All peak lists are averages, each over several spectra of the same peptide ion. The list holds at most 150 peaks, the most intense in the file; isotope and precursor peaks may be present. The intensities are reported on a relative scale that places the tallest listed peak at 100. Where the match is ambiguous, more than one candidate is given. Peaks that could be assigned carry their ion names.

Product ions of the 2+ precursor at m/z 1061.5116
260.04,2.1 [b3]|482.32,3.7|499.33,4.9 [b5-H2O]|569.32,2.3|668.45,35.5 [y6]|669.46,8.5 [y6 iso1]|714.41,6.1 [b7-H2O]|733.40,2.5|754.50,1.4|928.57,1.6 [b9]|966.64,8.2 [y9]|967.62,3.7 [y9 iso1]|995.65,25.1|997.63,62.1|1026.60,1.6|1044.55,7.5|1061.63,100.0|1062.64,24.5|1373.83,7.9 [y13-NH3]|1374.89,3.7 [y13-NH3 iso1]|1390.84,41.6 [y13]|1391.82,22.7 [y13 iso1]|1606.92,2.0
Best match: DGSQESQPVNNGQLPHSTVK, 90%
Calculated monoisotopic mass: 2121.0087 Da; Order taken from the database: D1-S3, Q4-Q7, P8-V9, G12-L14, P15-K20

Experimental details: This sample is of Zea mays origin. Fragmentation was carried out by HCD. The fragment scans are low resolution (about ±0.5 m/z).